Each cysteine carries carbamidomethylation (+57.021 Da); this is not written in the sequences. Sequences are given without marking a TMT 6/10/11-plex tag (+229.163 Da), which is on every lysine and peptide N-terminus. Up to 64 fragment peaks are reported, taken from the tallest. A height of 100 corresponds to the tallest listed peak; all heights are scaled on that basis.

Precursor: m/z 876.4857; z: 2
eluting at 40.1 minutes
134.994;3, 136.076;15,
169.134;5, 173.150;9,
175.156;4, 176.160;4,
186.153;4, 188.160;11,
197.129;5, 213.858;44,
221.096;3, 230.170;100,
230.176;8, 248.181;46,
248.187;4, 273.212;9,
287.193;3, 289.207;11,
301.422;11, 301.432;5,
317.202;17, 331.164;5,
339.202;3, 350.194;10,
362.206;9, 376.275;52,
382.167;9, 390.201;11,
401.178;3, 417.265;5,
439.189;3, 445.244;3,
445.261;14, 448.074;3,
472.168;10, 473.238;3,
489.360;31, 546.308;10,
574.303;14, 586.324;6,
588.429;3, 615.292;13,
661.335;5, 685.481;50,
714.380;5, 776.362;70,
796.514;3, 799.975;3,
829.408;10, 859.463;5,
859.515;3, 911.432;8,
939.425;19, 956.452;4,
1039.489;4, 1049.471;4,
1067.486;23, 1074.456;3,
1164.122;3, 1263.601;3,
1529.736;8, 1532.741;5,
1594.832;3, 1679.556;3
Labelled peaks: 136.076: immonium Y, 169.134: internal PV-28, 197.129: internal PV, 230.170: tag ion, 289.207: a1, 317.202: b1, 376.275: y1, 417.265: a2, 445.261: b2, 489.360: y2, 574.303: b3, 588.429: y3, 661.335: b4, 685.481: y4, 776.362: b5, 796.514: y5-17, 911.432: a6, 939.425: b6, 1039.489: a7, 1049.471: b7-18, 1067.486: b7, 1263.601: b9
Proposed sequence: SQESDYQPVIK
Match confidence: 0.99
Other possibilities: nothing close
Molecular formula: C72[13C]8H128N16[15N]2O25
Bonds covered: 10 of 10
Protein: Intraflagellar transport protein 74 homolog (Ift74, Q8BKE9)
Residues: 567-577
Species: Mus musculus
Stretches of unproven order: none

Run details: Organism: Mus musculus. Sample details: run type: fraction series; material: hippocampus; time: 12 months of age; extract: RIPA-insoluble fraction (8 M urea, 2% SDS); tmt mix: wild type and N40K transgenic; fraction: 34. Peptides were produced with trypsin as the protease. How were the spectra acquired? On Q Exactive HF, using HCD.